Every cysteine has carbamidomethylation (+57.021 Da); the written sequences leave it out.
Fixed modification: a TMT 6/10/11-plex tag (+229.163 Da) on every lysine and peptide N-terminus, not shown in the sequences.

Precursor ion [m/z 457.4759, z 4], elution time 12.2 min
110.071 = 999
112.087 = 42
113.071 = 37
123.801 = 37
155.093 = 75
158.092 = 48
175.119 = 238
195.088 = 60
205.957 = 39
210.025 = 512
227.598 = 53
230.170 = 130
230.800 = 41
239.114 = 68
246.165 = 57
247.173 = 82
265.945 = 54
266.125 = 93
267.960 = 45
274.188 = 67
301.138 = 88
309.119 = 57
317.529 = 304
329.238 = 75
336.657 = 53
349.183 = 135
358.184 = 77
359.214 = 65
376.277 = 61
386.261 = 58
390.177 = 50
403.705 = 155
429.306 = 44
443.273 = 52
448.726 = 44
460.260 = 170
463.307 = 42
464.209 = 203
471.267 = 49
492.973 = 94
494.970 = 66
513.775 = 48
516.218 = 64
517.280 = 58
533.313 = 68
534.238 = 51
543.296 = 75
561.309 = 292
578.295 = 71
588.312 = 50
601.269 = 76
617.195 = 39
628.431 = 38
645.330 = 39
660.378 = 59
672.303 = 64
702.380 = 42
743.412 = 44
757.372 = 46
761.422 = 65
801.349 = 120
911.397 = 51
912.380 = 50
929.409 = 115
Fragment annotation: 175.119 y1+, 349.183 y3+, 464.209 y4+, 601.269 y5+, 301.138 y5++, 672.303 y6+, 336.657 y6++, 801.349 y7+, 929.409 y8+, 359.214 b1+, 460.260 b2+, 561.309 b3+, 660.378 b4+, 761.422 b5+, 513.775 b7++, 578.295 b8++, 158.092 y1-NH3+, 911.397 y8-H2O+, 912.380 y8-NH3+, 543.296 b3-H2O+, 743.412 b5-H2O+, 533.313 a3+, 239.114 int TH, 266.125 int HQ, 110.071 immonium H, 112.087 immonium R-NH3, 230.170 intact tag
Assignment: ETTVTHQEAHDSSR (99%)
Modified residues: only the fixed ones
Molecular formula: C71[13C]4H120N23[15N]O29
Mass error: -0.7 ppm
Share of listed intensity explained: 56%
Bond coverage: 12 of 13
Order not fixed by the main ion series: none

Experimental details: Organism of origin: Mus musculus. Sample details: strain: C57BL/6N; sex: male and female mixed in TMT set. Digestion: trypsin. Acquired on Orbitrap Exploris 240 with HCD.